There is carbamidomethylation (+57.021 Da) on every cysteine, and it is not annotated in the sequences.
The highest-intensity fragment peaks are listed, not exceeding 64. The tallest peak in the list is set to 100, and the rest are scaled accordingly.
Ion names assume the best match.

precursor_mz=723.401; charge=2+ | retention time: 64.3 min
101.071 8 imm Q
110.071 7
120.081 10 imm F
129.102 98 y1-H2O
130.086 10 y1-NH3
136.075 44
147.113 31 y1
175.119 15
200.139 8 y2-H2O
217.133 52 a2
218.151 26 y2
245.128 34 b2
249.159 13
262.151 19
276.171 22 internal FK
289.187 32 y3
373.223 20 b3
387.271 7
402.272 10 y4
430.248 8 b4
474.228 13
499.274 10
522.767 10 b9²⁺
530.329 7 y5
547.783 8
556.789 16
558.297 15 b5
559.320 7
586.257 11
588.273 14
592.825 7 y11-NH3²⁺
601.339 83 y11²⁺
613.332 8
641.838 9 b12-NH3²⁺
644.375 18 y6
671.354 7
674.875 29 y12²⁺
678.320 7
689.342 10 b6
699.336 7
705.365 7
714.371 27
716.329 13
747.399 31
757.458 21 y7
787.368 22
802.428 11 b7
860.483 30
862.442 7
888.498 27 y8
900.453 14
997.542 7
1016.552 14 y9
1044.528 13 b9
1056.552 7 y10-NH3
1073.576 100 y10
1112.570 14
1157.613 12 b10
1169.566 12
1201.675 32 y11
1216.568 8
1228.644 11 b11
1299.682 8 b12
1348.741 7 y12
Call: PFKGQMLNQIAAK
Posterior probability: 0.99
Other contenders: n/a
PTMs: none | Molecular formula: C65H108N18O17S | Monoisotopic mass: 1444.7861 Da | Intensity explained: 67% | Cleavages seen: 12 of 12 | Protein match: Phosphoribosylaminoimidazole-succinocarboxamide synthase (purC, A0A139LFQ4) | Residues: 68-80 | Neutral mass: 1444.787 Da | Residues whose order the peaks leave open: none

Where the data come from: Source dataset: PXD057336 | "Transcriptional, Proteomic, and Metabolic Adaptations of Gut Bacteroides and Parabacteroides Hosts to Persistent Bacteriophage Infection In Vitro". Enzyme used for proteolysis: trypsin. How were the spectra acquired? On Orbitrap Exploris 480, using HCD.